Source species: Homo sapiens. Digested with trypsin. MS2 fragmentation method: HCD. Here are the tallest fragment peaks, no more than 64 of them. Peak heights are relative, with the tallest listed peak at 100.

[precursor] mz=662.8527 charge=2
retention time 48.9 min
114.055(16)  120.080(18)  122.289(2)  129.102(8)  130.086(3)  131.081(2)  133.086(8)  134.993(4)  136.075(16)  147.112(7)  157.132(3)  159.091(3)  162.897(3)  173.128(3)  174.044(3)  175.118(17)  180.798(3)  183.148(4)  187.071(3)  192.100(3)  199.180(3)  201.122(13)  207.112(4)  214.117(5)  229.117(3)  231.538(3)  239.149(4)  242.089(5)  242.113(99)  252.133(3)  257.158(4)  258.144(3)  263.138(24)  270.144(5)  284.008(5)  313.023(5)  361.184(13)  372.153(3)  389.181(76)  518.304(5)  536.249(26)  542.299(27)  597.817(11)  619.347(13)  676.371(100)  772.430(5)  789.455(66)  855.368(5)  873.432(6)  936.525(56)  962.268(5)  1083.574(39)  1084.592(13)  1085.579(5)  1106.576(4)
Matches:
1) (+42.01)-AQFFLGTTNKR, 0.99
Modified residues: acetylation on the N-terminus | Formula: C60H93N17O17 | Bond coverage: 8 of 10 | Protein's organism: Homo sapiens | Precursor neutral mass: 1323.691 Da | Order taken from the database: T8-K10
Assignments: 676.371 y6, 242.113 b2, 389.181 b3, 789.455 y7, 936.525 y8, 542.299 y9++, 536.249 b4, 120.080 immonium F, 175.118 y1, 114.055 b1, 619.347 y5, 361.184 a3, 597.817 y10-NH3++, 214.117 a2, 518.304 y4, 772.430 y7-NH3, 372.153 b3-NH3